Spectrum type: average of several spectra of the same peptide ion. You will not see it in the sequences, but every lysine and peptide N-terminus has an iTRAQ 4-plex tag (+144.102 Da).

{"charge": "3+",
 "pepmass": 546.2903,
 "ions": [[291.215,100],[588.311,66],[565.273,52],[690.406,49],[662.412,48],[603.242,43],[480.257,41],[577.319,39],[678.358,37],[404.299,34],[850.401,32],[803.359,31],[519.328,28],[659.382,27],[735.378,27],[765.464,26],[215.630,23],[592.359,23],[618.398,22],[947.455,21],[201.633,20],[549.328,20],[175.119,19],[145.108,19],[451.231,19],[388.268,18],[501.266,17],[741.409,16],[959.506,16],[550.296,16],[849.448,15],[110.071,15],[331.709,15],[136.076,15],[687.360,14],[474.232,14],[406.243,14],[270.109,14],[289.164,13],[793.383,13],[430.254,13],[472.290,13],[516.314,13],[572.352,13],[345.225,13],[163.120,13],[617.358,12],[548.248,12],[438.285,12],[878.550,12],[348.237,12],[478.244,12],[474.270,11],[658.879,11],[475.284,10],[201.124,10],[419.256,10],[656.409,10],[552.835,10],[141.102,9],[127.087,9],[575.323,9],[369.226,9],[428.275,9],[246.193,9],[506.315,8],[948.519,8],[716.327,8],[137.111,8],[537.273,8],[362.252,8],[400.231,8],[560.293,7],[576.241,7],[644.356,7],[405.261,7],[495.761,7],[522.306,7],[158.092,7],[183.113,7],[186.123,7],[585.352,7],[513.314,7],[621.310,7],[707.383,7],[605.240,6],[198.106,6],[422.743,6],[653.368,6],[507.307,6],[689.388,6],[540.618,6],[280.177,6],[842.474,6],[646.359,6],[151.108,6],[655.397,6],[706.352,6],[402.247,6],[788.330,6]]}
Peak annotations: 175.119 y1, 451.231 y3, 565.273 y4, 678.358 y5, 793.383 y6, 850.401 y7, 947.455 y8, 474.232 y8²⁺, 151.108 b1²⁺, 430.254 b2, 215.630 b2²⁺, 577.319 b3, 289.164 b3²⁺, 690.406 b4, 422.743 b6²⁺, 959.506 b7, 480.257 b7²⁺, 158.092 y1-NH3, 548.248 y4-NH3, 560.293 b3-NH3, 549.328 a3, 662.412 a4, 540.618 precursor-NH3³⁺, 270.109 int PGD, 145.108 whole tag
Putative IDs: {"REFLPGDINFER": "99%"}
Modified residues: only the fixed ones
Molecular formula: C71[13C]3H113N20[15N]O21
Monoisotopic mass: 1635.8491 Da
Share of listed intensity explained: 34%
Order taken from the database: F10-E11

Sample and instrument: Source species: Plasmodium falciparum. Acquired with HCD fragmentation.